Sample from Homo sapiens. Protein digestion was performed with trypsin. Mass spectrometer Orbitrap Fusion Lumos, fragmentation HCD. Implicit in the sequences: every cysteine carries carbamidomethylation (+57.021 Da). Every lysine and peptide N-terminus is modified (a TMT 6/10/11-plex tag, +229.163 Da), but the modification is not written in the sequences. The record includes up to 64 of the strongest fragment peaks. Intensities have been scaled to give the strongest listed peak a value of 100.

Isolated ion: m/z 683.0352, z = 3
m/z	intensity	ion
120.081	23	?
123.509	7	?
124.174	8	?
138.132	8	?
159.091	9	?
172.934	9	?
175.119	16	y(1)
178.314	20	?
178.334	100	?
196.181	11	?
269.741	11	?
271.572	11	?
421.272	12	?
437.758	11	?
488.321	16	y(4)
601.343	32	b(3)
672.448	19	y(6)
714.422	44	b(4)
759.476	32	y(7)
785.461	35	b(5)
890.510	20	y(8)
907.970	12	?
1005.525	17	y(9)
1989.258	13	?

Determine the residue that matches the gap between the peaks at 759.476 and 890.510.
The interval measures 131.034 and matches methionine (M), residue mass 131.040.

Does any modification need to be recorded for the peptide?
No, none to report.

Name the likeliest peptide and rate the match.
EIEIAEQDMSALISLR, probability 0.99

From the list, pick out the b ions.
b3, b4 and b5.